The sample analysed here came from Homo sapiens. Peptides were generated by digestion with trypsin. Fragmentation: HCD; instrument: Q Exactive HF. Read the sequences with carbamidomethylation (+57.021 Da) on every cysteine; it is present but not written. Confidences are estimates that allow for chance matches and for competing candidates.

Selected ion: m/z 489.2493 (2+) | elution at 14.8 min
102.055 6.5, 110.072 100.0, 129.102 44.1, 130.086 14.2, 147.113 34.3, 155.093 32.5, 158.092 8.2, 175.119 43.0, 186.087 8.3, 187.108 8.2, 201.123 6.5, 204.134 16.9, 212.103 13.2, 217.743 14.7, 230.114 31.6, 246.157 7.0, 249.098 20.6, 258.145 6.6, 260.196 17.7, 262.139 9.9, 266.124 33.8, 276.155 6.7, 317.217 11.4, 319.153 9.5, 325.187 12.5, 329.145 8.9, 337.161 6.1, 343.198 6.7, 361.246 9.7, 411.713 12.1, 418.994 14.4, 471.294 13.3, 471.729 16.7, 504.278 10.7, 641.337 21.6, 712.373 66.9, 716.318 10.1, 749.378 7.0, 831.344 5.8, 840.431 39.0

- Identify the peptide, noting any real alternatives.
  HQAHSLER
Probability correct: 0.99

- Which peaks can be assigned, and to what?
  * 102.055 = E immonium
* 110.072 = H immonium
* 158.092 = y1-NH3
* 175.119 = y1
* 201.123 = internal SL
* 249.098 = b2-NH3
* 266.124 = b2
* 319.153 = b3-H2O
* 337.161 = b3
* 411.713 = y7-H2O^2
* 504.278 = y4
* 641.337 = y5
* 712.373 = y6
* 840.431 = y7

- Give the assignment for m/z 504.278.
  The identity of the m/z 504.278 peak is y4: the last 4 residues (SLER), charge 1+.

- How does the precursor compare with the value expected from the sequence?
  theoretical_mz=489.2492; error=+0.2 ppm.